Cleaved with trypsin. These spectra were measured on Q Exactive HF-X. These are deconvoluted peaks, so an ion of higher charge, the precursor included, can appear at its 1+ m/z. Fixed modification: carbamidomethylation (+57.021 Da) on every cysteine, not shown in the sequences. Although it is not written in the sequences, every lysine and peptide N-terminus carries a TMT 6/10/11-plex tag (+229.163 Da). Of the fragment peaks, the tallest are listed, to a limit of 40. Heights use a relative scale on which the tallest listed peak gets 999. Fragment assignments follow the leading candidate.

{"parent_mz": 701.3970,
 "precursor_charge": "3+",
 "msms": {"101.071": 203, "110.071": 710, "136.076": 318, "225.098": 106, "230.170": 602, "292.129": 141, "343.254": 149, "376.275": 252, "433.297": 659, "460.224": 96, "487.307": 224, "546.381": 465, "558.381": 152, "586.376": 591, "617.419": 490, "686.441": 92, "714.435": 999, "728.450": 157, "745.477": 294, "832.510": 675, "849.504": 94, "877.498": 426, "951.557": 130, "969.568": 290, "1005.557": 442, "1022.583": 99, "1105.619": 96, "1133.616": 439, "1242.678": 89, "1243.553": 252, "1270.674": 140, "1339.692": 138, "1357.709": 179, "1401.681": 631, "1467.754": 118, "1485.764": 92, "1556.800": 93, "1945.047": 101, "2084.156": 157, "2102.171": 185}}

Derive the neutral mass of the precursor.
It comes to 2101.169 Da, via (m/z − 1.00728) × 3.

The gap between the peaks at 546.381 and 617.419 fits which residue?
Gap: 71.038 | Match: alanine (A) | Residue mass: 71.037

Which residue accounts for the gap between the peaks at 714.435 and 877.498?
The match is tyrosine (Y): gap 163.063, residue mass 163.063.

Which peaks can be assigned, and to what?
714.435 -> b5+ | 110.071 -> H immonium | 832.510 -> y6+ | 433.297 -> y2+ | 230.170 -> tag ion | 586.376 -> b4+ | 617.419 -> y4+ | 546.381 -> y3+ | 1005.557 -> b7+ | 1133.616 -> b8+ | 877.498 -> b6+ | 136.076 -> Y immonium | 745.477 -> y5+ | 969.568 -> y7+ | 376.275 -> y1+ | 487.307 -> b3+ | 101.071 -> Q immonium | 2102.171 -> prec+ | 1357.709 -> b10+ | 728.450 -> y5-NH3+ | 558.381 -> a4+ | 343.254 -> b1+ | 292.129 -> int. QY | 1270.674 -> b9+ | 1339.692 -> b10-H2O+ | 951.557 -> y7-H2O+ | 1467.754 -> b11-H2O+ | 225.098 -> int. HS | 1105.619 -> a8+ | 849.504 -> a6+ | 1556.800 -> b12+ | 686.441 -> a5+ | 1485.764 -> b11+ | 1242.678 -> a9+

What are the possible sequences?
LSGVQYQQHSQALGK
Match confidence: confident, 99%